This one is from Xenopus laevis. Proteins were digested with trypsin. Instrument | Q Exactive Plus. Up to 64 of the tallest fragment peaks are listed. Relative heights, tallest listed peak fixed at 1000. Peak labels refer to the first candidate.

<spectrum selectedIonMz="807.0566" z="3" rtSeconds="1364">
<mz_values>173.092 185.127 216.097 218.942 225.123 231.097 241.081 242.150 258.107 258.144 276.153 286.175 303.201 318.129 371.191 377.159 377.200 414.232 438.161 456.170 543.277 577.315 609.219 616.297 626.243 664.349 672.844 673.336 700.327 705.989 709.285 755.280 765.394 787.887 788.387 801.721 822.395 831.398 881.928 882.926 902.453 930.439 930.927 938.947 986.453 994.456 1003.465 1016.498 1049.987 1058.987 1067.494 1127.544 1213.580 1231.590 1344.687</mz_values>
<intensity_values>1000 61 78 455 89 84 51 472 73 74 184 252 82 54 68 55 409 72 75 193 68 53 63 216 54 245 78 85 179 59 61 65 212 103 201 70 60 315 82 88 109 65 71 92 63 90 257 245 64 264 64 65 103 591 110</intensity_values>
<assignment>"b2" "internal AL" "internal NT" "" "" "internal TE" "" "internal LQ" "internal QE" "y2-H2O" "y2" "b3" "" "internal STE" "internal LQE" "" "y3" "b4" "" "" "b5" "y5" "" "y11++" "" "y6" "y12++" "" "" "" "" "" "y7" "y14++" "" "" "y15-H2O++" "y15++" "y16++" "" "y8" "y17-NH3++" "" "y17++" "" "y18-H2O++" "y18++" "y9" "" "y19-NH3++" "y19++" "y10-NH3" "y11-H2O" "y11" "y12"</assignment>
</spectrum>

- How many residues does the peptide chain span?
  Number of residues: 22.

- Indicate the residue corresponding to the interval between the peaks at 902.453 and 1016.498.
  Gap 114.045: asparagine (N), residue mass 114.043.

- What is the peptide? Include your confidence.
  TALQENTSTEISQNHTSTVTEK - 99%

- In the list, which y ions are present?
  y2, y3, y5, y6, y7, y8, y9, y11, y12, y14, y15, y16, y17, y18 and y19.

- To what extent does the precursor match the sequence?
  The computed m/z is 807.0576; the error is therefore -1.3 ppm.

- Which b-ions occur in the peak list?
  b2, b3, b4 and b5.